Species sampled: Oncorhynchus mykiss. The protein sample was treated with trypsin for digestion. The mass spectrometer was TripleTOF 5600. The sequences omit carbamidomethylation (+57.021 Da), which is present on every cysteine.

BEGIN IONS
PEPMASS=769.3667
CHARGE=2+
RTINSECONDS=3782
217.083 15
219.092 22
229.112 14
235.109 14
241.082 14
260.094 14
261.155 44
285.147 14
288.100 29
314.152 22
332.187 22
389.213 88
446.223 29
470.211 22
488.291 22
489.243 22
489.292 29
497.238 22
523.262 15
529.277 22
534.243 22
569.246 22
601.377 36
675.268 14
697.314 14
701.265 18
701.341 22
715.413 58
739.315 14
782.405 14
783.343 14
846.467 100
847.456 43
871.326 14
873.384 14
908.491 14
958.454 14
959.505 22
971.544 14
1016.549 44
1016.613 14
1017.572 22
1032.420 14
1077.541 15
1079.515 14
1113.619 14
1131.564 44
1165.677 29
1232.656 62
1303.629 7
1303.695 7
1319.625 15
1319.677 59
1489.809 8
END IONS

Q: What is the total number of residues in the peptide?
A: A total of 15 residues.

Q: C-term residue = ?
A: Lysine, symbol K.

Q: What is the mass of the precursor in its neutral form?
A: 1536.719 Da, where the mass equals 2 times (m/z − 1.00728).

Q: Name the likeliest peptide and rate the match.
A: {"SMSTDGLMNLVGANK": "near certain"}

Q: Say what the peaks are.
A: 261.155 = y2, 332.187 = y3, 389.213 = y4, 488.291 = y5, 601.377 = y6, 715.413 = y7, 846.467 = y8, 1016.549 = y10, 1131.564 = y11, 1319.677 = y13, 288.100 = b3-H2O, 217.083 = internal-TD